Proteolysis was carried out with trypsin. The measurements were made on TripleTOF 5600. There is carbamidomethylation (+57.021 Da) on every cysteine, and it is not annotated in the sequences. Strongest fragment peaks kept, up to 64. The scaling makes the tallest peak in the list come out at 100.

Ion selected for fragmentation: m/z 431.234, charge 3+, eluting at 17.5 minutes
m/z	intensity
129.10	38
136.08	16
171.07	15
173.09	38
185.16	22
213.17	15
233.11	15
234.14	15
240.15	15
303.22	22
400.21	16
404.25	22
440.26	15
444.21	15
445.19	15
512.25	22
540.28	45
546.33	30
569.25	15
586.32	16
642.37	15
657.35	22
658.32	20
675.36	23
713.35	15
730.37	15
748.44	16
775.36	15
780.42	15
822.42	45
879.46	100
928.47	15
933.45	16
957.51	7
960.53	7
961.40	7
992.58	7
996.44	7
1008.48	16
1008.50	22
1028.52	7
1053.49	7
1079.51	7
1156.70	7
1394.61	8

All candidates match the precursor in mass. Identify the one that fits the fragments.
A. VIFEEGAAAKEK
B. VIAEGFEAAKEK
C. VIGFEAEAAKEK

Which one? B, VIAEGFEAAKEK. Compare the matched b and y ions: 3 for A, 7 for B and 4 for C.

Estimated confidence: 99%
Ion assignments:
y3: 404.25
y5: 546.33
y6: 675.36
y7: 822.42
y8: 879.46
y9: 1008.50
y10++: 540.28
y1-H2O: 129.10
y6-H2O: 657.35